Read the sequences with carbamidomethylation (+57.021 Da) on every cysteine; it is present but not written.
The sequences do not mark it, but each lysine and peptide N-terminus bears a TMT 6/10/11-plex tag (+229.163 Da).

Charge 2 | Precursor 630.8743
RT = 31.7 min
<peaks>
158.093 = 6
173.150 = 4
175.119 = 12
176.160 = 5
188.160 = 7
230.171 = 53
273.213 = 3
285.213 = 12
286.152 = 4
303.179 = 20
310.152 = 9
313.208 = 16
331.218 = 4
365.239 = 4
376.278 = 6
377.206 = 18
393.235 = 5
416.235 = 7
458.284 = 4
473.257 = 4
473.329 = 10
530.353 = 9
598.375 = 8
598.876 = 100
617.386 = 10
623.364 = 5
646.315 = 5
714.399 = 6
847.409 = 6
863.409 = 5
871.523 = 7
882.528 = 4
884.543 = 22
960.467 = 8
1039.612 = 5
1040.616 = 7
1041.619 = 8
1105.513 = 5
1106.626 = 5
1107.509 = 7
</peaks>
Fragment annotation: y(1) = 376.278, y(2) = 473.329, y(3) = 530.353, y(4) = 617.386, y(7) = 884.543, b(1) = 377.206, precursor-CH4SO++ = 598.876, whole tag = 230.171
Best hit: M[Oxidation]PGISGPK
Estimated confidence: 99%
Modifications: oxidation on M1; Precursor mass error: +2.1 ppm; Intensity explained: 51%; Cleavages seen: 5 of 7; Protein's organism: Oreochromis niloticus

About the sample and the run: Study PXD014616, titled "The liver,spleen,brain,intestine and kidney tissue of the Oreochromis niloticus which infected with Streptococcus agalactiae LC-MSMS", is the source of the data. The sample was sourced from Oreochromis niloticus niloticus. Recorded for this sample: fraction: 5. Protein digestion was performed with trypsin. How were the spectra acquired? On Q Exactive, using HCD.